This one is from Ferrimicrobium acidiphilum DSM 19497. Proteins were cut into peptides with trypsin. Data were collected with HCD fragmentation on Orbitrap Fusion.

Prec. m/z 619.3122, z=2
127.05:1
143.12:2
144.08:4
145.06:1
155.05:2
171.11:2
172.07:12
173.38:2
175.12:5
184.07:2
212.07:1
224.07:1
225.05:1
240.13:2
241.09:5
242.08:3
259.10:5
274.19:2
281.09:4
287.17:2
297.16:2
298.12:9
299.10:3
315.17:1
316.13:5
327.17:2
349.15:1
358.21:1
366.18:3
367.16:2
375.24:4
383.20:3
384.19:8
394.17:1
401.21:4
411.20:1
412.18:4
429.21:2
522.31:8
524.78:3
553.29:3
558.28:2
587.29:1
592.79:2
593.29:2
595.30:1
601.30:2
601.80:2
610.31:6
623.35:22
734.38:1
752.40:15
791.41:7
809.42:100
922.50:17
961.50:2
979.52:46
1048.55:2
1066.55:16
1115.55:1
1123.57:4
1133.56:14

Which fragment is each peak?
809.42 → y7
979.52 → y9
623.35 → y5
922.50 → y8
1066.55 → y10
752.40 → y6
172.07 → b2
298.12 → b4-H2O
522.31 → y4
791.41 → y7-H2O
610.31 → precursor-H2O(2+)
259.10 → b3
316.13 → b4
175.12 → y1
241.09 → b3-H2O
401.21 → a5
375.24 → y3
144.08 → a2
412.18 → b5-NH3
1123.57 → y11
242.08 → b3-NH3
524.78 → y10-H2O(2+)
299.10 → b4-NH3
553.29 → y11-H2O(2+)
274.19 → y2
429.21 → b5
961.50 → y9-H2O
1048.55 → y10-H2O
171.11 → GL internal
143.12 → GL-CO internal
155.05 → b2-NH3
411.20 → b5-H2O
734.38 → y6-H2O
127.05 → GS-H2O internal
315.17 → GSGL internal
145.06 → GS internal
358.21 → y3-NH3

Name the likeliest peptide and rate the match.
NGSGLGETFTVR
How sure: very high, 99%

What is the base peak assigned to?
At m/z 809.42: y7, corresponding to the last 7 residues (GETFTVR), charge 1+.

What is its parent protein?
Large ribosomal subunit protein bL19 (rplS, A0A0D8FVM7), residues 50 to 61.

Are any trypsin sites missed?
The peptide contains none.